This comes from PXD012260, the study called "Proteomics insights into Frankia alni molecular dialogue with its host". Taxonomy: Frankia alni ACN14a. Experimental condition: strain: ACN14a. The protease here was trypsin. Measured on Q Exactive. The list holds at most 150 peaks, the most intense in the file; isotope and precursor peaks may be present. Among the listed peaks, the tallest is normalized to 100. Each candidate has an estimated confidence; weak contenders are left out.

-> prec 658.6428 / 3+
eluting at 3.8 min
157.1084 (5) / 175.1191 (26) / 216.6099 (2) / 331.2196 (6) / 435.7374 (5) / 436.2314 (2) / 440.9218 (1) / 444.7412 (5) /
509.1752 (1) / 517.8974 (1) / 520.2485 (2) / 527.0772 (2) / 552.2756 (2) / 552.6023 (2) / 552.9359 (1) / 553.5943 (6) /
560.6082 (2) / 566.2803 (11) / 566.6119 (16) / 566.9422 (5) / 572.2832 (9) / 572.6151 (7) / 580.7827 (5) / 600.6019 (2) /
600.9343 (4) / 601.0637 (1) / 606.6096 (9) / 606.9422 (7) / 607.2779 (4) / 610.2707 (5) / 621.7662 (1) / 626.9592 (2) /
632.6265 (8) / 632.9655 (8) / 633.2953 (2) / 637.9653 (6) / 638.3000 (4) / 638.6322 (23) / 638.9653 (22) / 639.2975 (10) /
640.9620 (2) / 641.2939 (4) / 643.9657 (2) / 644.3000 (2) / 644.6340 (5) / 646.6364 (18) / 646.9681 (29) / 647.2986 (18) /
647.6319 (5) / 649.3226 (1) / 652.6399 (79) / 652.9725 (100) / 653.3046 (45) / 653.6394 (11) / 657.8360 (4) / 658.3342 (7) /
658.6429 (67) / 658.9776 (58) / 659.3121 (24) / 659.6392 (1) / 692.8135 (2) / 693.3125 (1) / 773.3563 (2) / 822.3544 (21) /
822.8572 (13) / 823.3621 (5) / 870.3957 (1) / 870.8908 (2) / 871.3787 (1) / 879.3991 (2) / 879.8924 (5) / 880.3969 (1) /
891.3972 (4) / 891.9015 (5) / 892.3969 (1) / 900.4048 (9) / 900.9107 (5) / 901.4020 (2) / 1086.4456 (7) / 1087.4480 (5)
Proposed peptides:
#1 SGDGGERPTNDRQGTDRR: 60%
Precursor neutral mass: 1972.907 Da
Identified fragments: p-H2O^3+ iso1 652.9725 | p-H2O^3+ 652.6399 | p^3+ 658.6429 | p^3+ iso1 658.9776 | p-H2O^3+ iso2 653.3046 | y1 175.1191 | p^3+ iso2 659.3121 | b16^2+ 822.3544 | b16^2+ iso1 822.8572 | p-H2O^3+ iso3 653.6394 | y15^3+ 572.2832 | b17^2+ 900.4048 | b11 1086.4456 | y15^3+ iso1 572.6151 | y2 331.2196 | b16^2+ iso2 823.3621 | b17^2+ iso1 900.9107 | y7^2+ 444.7412 | y7-H2O^2+ 435.7374 | b17-H2O^2+ iso1 891.9015 | b11 iso1 1087.4480 | y1-H2O 157.1084 | b17-H2O^2+ 891.3972 | y7-NH3^2+ 436.2314 | y11-H2O^2+ 649.3226 | b17-H2O^2+ iso2 892.3969